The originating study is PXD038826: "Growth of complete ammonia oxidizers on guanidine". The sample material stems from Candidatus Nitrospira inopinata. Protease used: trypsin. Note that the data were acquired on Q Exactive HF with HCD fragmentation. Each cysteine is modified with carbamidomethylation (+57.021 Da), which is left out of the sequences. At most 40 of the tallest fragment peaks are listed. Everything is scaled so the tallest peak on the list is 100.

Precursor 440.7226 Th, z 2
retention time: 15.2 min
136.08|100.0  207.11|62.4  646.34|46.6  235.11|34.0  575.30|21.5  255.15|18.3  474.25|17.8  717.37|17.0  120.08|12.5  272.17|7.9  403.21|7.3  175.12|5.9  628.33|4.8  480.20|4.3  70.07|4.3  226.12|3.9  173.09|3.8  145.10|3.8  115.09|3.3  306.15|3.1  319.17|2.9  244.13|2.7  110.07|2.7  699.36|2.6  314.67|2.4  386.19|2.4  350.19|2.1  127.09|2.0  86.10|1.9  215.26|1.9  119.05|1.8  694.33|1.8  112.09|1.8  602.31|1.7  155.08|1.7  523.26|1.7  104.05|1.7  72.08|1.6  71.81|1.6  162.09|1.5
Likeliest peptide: YAATAMPR
Est. probability: 99%
Mods: none | Formula: C38H61N11O11S | Monoisotopic mass: 879.4273 Da | Mass error: +3.8 ppm | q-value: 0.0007 | From protein: Plastocyanin-like domain-containing protein (NITINOP_0723, A0A0S4KVS0) | Residues: 1102-1109 | Order not fixed by the main ion series: none
Ions assigned:
70.07 Imm-P
104.05 Imm-M
112.09 Imm-R-NH3
136.08 Imm-Y
145.10 int. AT-CO
155.08 int. AT-H2O
173.09 int. AT
175.12 y1
207.11 a2
226.12 int. AAT-H2O
235.11 b2
244.13 int. AAT
255.15 y2-NH3
272.17 y2
306.15 b3
314.67 y6-H2O++
350.19 y7-H2O++
386.19 y3-NH3
403.21 y3
474.25 y4
575.30 y5
628.33 y6-H2O
646.34 y6
699.36 y7-H2O
717.37 y7